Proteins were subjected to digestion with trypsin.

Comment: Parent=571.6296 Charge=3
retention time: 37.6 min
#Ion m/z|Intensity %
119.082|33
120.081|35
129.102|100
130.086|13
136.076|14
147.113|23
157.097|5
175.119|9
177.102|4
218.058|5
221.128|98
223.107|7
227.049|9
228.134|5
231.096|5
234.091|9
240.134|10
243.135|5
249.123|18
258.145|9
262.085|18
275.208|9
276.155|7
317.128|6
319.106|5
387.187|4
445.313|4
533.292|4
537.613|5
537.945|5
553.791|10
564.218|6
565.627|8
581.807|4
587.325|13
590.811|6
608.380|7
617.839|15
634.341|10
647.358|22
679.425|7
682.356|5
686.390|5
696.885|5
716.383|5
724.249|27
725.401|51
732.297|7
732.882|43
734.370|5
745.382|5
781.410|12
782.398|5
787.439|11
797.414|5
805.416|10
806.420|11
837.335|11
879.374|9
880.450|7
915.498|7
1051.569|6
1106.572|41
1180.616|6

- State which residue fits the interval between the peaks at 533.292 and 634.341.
  Gap 101.049: threonine (T), residue mass 101.048.

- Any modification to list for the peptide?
  Nope.

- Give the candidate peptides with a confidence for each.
  1. TFTEKPEVFTKEEK: 99%

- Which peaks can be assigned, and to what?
  147.113 = y1; 276.155 = y2; 533.292 = y4; 634.341 = y5; 781.410 = y6; 1106.572 = y9; 553.791 = y9++; 617.839 = y10++; 682.356 = y11++; 732.882 = y12++; 806.420 = y13++; 537.945 = y13+++; 249.123 = b2; 129.102 = y1-H2O; 130.086 = y1-NH3; 258.145 = y2-H2O; 387.187 = y3-H2O; 797.414 = y13-H2O++; 221.128 = a2; 565.627 = parent-H2O+++; 231.096 = internal TE; 120.081 = F immonium
Probably co-isolated: NKEC(cam)EAFIC(cam)NC(cam)DR [z=3] - 175.119 = y1; 564.218 = y4; 724.249 = y5; 732.297 = b6; 837.335 = y6